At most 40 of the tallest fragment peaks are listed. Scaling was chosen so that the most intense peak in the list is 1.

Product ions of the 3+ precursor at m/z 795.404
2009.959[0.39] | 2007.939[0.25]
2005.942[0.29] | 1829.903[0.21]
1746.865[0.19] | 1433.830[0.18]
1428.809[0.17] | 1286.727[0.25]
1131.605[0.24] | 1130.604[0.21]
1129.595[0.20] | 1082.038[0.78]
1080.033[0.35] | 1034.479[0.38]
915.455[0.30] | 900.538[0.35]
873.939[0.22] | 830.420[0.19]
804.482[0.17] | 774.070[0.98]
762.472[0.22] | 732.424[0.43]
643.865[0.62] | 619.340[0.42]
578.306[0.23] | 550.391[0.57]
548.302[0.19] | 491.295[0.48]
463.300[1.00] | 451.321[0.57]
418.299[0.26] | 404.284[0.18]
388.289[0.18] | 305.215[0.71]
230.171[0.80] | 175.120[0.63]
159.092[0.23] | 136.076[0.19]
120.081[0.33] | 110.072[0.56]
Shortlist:
1) (+304.21)-WM(+15.99)SEEDFEK(+304.21)AFNAR (confidence 90%)
Modifications: a TMTpro tag on the N-terminus, oxidation on M2 and a TMTpro tag on K9 | Formula: C94[13C]14H160N22[15N]4O32S | Monoisotopic mass: 2383.1764 Da | Explained intensity: 44% | Protein's organism: Mus musculus | Observed mass: 2383.190 Da | Order not fixed by the main ion series: E4-D6, F7-K9, A10-A13
Marked peaks:
175.120  y1
578.306  y5
1286.727  y8
643.865  y8^2
830.420  y11^2
1746.865  y12
873.939  y12^2
491.295  b1
1829.903  y13-CH4SO
1034.479  b6-CH4SO
463.300  a1
774.070  parent-CH4SO^3
120.081  Imm-F
159.092  Imm-W
305.215  whole tag

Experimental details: Sampled organism(s): Mus musculus. Recorded for this sample: run type: fraction series; material: liver; fraction: 40. Digestion protease: trypsin. The instrument was Orbitrap Exploris 480, and the fragmentation method was HCD.